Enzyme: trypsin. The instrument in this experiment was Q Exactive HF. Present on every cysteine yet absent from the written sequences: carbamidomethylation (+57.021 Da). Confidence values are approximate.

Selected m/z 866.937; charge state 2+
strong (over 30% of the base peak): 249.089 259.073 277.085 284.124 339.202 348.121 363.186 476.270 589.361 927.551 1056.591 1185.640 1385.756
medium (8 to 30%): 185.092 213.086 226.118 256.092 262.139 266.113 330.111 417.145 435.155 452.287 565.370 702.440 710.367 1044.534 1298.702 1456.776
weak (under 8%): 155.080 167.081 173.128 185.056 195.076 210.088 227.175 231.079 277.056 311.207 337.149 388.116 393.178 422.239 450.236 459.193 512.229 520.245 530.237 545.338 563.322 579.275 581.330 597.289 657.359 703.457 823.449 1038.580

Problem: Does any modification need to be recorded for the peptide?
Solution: Yes (oxidation on M1).

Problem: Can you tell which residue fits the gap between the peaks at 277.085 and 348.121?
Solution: The two peaks differ by 71.036; this matches alanine (A), residue mass 71.037.

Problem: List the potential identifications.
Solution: M[+15.9949]EASLEEPQILITDK (99%)

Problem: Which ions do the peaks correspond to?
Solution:
- b2-CH4SO, 213.086
- int. PQ, 226.118
- int. IL, 227.175
- a2, 249.089
- b2-H2O, 259.073
- y2, 262.139
- b2, 277.085
- b3-CH4SO, 284.124
- b3-H2O, 330.111
- int. PQI, 339.202
- b3, 348.121
- y3, 363.186
- b4-H2O, 417.145
- b4, 435.155
- int. PQIL, 452.287
- y4, 476.270
- b5-H2O, 530.237
- int. PQILI, 565.370
- y5, 589.361
- y6, 702.440
- y8, 927.551
- y9-H2O, 1038.580
- y9, 1056.591
- y10, 1185.640
- y11, 1298.702
- y12, 1385.756
- y13, 1456.776

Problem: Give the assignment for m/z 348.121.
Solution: The ion at m/z 348.121 is b3, corresponding to the first 3 residues (MEA), charge 1+.

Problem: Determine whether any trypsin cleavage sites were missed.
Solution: Missed sites: 0.

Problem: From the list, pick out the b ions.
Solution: b2, b3 and b4.